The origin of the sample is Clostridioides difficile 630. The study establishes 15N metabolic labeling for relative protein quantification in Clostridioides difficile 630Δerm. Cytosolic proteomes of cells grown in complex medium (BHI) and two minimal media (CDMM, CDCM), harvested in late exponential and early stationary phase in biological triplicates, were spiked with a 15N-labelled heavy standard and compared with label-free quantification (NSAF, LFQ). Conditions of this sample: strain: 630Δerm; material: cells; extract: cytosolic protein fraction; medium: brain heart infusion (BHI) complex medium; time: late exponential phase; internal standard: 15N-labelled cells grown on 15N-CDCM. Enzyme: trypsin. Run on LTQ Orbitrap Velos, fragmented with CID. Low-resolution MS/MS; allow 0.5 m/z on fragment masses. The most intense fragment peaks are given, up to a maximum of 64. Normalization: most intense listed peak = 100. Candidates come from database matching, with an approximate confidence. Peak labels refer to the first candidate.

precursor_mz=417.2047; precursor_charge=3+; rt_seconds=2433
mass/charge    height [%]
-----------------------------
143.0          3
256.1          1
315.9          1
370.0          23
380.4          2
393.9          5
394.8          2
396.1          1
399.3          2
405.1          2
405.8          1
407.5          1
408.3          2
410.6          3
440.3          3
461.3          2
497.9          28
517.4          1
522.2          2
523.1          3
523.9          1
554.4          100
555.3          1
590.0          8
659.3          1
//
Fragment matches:
440.3 y7(2+)
497.9 y8(2+)
554.4 y9(2+)
370.0 y9(3+)
590.0 y10(2+)
393.9 y10(3+)
143.0 b2
Best candidate: AAIDM[+15.9949]VSHSFR (fairly high, 90%)
Molecular formula: C53H84N16O17S
Calculated monoisotopic mass: 1248.5921 Da
Error: +0.1 ppm
Share of listed intensity explained: 85%
Backbone bonds with an ion: 4 of 10
Species: Clostridioides difficile
Observed mass: 1248.592 Da